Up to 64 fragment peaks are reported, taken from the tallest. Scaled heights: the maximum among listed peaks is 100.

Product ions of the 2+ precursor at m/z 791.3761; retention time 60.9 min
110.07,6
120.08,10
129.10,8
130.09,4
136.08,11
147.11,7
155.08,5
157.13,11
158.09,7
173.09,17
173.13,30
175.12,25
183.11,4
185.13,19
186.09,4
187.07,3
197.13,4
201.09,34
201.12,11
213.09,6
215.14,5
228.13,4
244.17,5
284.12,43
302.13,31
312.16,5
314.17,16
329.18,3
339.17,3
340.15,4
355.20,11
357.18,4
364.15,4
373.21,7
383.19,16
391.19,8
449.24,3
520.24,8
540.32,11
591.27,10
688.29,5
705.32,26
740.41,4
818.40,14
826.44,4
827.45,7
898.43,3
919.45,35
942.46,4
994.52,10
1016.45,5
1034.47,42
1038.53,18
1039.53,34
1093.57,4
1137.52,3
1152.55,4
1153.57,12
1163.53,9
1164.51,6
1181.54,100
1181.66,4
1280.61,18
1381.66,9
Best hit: AETVFDTINAETDR (0.99)
Modified residues: none
Monoisotopic mass: 1580.7318 Da
Backbone bonds with an ion: 11 of 13
Measured neutral mass: 1580.738 Da
Peak assignments: imm(F) = 120.08, y1-NH3 = 158.09, a2 = 173.09, int TV-CO = 173.13, y1 = 175.12, int TV-H2O = 183.11, int NA = 186.09, int TI-H2O = 197.13, b2 = 201.09, int TV = 201.12, int TI = 215.14, int IN = 228.13, b3-H2O = 284.12, b3 = 302.13, int TIN = 329.18, int FDT = 364.15, b4-H2O = 383.19, y3 = 391.19, y4 = 520.24, y5 = 591.27, y6-NH3 = 688.29, y6 = 705.32, y7 = 818.40, y8 = 919.45, y9 = 1034.47, y10-H2O = 1163.53, y10-NH3 = 1164.51, y10 = 1181.54, y11 = 1280.61, y12 = 1381.66

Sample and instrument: Biological source: Homo sapiens. Experimental condition: clinical group: histologically normal; time: adult; material: B cells; extract: basic reversed-phase peptide fractionation; method: basic reversed-phase fractionation, LTQ Orbitrap Elite; fraction: 02. For these spectra the fragmentation method was HCD.